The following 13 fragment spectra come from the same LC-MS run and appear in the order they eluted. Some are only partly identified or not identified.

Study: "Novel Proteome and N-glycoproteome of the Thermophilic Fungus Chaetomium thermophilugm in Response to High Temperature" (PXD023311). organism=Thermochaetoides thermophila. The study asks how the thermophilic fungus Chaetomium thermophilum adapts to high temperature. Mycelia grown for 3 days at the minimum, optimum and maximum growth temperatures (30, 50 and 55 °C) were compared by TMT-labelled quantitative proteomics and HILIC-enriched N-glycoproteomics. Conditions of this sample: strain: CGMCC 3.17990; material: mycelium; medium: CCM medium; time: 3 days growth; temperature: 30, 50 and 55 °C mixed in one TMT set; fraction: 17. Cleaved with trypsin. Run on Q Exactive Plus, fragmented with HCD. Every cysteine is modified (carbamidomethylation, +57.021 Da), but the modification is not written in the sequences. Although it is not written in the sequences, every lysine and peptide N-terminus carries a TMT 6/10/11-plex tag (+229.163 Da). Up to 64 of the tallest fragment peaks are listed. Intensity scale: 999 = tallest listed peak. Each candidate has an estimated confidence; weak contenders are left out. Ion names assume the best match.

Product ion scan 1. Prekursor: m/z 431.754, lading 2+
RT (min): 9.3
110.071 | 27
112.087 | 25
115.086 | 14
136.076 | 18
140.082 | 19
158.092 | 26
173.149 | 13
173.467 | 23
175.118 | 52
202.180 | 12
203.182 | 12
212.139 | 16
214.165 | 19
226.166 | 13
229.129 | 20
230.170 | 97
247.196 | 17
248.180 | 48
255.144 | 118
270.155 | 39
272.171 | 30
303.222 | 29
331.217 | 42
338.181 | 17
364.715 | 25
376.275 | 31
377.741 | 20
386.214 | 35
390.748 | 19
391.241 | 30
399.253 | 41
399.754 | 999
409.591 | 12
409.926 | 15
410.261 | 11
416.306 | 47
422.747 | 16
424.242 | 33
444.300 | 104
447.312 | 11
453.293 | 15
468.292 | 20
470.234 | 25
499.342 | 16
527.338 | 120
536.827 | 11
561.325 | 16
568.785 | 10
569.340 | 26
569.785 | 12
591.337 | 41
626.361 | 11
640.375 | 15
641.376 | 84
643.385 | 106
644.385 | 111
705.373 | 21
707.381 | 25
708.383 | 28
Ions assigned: nothing assigned
Match: unidentified
Precursor neutral mass: 861.493 Da

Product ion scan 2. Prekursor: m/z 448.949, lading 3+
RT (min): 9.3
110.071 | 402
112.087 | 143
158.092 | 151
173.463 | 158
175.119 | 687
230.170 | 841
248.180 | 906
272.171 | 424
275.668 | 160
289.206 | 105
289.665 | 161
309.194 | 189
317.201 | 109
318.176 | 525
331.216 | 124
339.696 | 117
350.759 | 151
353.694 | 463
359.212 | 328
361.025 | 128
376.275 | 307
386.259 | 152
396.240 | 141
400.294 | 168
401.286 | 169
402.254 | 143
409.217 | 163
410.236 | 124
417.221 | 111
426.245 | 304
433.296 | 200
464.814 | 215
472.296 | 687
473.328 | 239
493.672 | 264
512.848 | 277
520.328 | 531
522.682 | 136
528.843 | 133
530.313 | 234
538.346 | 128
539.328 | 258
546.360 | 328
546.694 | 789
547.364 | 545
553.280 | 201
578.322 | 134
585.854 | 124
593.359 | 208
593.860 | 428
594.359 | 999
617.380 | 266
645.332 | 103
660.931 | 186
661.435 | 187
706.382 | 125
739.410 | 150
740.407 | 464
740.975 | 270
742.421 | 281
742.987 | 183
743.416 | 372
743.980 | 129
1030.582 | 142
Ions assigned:
* 175.119 = y1
* 417.221 = y3
* 645.332 = y5
* 350.759 = b2 2+
* 400.294 = b3 2+
* 464.814 = b4 2+
* 528.843 = b5 2+
* 158.092 = y1-NH3
* 740.407 = y6-H2O
* 520.328 = b5-NH3 2+
* 112.087 = imm. R-NH3
* 230.170 = cleaved tag
Match: KLVEQNR 50% or LKDQINR 10%
More than one peptide fits the precursor and some of the fragments.
Precursor neutral mass: 1343.825 Da

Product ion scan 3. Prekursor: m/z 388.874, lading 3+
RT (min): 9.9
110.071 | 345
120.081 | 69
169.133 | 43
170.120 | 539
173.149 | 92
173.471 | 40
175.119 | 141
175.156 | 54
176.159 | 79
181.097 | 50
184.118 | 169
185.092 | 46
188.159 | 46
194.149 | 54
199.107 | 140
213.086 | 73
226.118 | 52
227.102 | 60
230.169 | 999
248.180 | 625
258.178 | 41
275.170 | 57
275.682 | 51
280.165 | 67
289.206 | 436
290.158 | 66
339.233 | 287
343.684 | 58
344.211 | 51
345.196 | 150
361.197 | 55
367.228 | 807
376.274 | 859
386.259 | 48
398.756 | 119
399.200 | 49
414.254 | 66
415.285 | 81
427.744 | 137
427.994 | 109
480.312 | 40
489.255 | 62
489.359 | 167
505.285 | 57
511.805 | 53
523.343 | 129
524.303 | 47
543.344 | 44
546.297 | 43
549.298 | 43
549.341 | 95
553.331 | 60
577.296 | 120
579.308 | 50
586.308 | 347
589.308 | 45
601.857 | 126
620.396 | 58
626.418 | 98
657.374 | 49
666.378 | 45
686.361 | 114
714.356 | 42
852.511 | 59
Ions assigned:
* 175.119 = y1
* 361.197 = y2
* 489.255 = y3
* 586.308 = y4
* 367.228 = b1
* 184.118 = b1 2+
* 579.308 = b3
* 290.158 = b3 2+
* 339.233 = a1
* 110.071 = imm. H
* 230.169 = cleaved tag
Match: HPDPQWR 50%
Precursor neutral mass: 1163.600 Da

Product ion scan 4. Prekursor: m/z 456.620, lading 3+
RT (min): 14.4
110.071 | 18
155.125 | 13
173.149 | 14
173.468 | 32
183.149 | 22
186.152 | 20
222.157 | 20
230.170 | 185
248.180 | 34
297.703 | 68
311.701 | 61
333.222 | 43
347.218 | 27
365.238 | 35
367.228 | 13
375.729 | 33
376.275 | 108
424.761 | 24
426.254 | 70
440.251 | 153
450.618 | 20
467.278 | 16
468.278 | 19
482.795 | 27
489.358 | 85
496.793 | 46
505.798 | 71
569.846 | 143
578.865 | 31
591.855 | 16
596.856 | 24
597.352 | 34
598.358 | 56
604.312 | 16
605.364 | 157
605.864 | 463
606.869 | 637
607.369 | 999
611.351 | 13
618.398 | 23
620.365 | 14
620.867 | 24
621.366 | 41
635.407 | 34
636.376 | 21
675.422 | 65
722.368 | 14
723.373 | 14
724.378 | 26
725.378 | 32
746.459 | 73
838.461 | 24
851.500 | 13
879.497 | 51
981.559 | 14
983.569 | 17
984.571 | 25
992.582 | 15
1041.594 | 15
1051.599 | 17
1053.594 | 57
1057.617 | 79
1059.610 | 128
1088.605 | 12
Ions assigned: nothing assigned
Match: none found
Precursor neutral mass: 1366.838 Da

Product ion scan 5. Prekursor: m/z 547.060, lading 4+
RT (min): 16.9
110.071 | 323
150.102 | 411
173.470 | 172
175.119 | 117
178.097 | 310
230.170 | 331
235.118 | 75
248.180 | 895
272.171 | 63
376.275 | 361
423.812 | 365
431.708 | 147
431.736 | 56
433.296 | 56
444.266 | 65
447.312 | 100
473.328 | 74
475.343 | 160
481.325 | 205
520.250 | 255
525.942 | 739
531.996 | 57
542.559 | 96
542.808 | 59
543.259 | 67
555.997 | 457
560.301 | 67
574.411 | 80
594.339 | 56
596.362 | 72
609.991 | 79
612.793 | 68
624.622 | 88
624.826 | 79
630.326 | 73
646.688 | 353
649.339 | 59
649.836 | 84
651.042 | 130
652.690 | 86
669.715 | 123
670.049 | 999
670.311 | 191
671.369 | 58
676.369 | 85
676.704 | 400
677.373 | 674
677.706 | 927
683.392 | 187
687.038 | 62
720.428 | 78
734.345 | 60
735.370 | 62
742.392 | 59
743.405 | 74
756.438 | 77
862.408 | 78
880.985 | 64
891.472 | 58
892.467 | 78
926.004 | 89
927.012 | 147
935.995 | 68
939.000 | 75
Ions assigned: nothing assigned
Match: unknown
Precursor neutral mass: 2184.211 Da

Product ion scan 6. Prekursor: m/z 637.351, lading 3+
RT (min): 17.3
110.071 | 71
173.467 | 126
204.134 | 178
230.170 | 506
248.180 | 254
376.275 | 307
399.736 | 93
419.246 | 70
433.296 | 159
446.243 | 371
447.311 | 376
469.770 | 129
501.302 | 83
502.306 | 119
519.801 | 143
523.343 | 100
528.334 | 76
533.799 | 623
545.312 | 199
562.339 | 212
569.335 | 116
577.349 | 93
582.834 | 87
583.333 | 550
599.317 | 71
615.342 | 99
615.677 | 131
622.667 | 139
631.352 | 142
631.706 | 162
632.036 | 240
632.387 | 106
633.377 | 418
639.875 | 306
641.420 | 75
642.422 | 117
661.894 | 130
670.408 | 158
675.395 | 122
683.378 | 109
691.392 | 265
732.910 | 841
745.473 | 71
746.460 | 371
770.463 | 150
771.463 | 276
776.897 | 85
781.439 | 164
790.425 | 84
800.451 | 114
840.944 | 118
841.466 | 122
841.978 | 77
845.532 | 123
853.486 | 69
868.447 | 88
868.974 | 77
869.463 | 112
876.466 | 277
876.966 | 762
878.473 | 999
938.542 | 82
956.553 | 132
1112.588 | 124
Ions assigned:
* 376.275 = y1
* 523.343 = y2
* 800.451 = y4
* 1112.588 = y7
* 683.378 = y9 2+
* 732.910 = y10 2+
* 790.425 = y11 2+
* 446.243 = b2
* 545.312 = b3
* 399.736 = b5 2+
* 781.439 = b5-NH3
* 631.352 = precursor-H2O 3+
* 230.170 = cleaved tag
Match: TDVPRPSQYNFK 75%
Precursor neutral mass: 1909.031 Da

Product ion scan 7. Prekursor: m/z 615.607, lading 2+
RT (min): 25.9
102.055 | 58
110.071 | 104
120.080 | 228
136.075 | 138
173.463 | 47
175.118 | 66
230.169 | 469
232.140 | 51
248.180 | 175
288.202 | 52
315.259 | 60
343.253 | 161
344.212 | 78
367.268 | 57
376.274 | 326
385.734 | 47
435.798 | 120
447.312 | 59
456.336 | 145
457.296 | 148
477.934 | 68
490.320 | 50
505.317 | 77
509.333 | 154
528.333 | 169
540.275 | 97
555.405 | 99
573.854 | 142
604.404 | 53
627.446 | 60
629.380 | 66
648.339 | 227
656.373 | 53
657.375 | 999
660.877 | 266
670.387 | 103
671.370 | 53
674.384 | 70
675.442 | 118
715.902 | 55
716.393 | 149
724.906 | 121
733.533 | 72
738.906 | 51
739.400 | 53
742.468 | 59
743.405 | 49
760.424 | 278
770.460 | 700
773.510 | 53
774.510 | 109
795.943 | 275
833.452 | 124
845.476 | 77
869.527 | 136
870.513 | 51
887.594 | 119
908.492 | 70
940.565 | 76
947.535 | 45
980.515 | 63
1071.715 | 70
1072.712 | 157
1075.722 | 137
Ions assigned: nothing assigned
Match: no reliable match
Precursor neutral mass: 1229.199 Da

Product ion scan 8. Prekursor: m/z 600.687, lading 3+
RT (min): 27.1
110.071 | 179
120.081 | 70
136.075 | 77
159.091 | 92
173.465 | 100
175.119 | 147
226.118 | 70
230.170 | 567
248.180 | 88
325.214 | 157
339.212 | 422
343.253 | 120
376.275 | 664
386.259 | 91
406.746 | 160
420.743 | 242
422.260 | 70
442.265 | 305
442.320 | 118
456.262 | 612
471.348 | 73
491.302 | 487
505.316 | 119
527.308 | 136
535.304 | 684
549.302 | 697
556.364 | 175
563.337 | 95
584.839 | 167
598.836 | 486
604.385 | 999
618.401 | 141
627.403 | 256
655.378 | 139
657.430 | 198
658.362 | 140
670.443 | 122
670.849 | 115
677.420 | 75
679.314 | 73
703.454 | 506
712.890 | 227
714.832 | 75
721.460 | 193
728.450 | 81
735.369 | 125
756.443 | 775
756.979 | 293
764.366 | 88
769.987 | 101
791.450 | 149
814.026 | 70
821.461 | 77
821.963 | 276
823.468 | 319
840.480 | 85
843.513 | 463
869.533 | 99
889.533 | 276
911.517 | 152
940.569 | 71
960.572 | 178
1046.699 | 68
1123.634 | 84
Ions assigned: nothing assigned
Match: none found
Precursor neutral mass: 1799.039 Da

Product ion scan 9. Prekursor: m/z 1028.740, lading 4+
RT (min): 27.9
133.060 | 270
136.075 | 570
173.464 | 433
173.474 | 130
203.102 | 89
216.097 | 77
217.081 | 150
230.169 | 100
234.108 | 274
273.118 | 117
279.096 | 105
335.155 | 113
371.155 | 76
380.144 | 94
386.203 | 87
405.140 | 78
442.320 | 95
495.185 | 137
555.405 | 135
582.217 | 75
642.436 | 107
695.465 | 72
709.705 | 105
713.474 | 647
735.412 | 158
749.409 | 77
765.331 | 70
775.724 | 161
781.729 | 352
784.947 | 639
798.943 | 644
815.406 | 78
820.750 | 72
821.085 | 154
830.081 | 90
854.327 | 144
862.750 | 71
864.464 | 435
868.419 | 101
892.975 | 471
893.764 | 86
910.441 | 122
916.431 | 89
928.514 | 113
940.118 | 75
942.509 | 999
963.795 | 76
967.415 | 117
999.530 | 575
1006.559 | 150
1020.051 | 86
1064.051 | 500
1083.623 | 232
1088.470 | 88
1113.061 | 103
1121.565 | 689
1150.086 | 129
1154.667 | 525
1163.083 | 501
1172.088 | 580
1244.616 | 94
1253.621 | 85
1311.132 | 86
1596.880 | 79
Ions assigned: nothing assigned
Match: unidentified
Precursor neutral mass: 4110.931 Da

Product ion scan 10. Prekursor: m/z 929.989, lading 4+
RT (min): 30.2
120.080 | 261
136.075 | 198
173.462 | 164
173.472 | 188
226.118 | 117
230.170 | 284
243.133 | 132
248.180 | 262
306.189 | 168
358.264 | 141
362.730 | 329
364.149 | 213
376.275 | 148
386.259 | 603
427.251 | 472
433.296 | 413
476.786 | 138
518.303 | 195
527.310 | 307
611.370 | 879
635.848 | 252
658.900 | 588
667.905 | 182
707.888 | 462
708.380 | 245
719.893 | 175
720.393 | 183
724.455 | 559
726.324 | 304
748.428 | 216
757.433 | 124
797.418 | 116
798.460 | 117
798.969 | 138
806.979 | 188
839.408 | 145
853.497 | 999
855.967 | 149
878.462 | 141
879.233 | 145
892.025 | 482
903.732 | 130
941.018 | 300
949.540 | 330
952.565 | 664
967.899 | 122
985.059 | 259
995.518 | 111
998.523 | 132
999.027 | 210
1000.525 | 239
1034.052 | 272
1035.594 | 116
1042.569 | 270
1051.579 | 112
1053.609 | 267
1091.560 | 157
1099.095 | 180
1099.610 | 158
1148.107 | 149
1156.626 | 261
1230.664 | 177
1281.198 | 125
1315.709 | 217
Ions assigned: nothing assigned
Match: unknown
Precursor neutral mass: 3715.927 Da

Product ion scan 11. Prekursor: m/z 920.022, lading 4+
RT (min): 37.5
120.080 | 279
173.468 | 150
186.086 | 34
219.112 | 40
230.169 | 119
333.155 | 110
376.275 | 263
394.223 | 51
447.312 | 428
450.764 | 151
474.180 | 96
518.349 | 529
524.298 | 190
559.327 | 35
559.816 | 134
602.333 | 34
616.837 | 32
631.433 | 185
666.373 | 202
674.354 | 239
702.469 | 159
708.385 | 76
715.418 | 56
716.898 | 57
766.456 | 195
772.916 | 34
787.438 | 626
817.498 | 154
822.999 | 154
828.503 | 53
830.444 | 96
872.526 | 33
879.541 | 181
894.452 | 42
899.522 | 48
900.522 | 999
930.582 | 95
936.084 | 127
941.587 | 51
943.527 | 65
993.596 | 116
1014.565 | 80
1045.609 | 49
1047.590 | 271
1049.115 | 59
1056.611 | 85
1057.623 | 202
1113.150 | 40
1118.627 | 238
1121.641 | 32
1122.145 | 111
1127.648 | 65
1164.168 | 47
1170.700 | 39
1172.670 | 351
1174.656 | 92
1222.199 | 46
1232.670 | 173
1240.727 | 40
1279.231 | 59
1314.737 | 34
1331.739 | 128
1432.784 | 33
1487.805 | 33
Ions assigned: nothing assigned
Match: unassigned
Precursor neutral mass: 3676.059 Da

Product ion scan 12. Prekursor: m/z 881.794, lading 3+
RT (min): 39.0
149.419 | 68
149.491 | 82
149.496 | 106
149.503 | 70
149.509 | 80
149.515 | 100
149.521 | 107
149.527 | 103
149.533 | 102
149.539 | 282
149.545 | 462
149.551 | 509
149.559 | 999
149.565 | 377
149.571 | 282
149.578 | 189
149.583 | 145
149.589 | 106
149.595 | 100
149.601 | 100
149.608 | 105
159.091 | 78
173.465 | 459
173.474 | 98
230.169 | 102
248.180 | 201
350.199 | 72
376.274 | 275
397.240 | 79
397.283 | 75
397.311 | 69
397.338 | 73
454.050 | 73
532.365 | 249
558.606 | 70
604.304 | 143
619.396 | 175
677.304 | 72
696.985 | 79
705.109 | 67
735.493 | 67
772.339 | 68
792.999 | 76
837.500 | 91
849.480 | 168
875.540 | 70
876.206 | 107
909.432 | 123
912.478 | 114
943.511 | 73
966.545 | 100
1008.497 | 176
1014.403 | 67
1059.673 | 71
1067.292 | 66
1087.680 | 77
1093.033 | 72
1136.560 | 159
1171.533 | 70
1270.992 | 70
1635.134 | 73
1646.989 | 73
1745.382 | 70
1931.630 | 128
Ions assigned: nothing assigned
Match: no peptide assigned
Precursor neutral mass: 2642.360 Da

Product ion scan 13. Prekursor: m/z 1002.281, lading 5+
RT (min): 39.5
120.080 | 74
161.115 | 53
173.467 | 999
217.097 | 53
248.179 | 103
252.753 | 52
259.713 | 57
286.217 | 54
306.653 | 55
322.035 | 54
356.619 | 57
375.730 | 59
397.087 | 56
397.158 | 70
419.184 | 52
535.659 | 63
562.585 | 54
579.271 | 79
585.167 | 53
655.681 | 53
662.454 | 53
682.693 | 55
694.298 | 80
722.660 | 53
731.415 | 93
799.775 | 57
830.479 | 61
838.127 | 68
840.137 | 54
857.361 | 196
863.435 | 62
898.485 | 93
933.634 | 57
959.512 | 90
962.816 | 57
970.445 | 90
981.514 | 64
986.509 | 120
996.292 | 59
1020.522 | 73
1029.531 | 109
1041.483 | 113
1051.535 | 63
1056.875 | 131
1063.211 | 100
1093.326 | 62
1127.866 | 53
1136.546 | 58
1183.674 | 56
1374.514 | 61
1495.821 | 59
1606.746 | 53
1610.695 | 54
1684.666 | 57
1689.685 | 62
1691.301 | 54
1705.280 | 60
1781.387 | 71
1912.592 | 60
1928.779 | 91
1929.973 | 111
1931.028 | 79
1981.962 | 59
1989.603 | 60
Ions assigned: nothing assigned
Match: none found
Precursor neutral mass: 5006.369 Da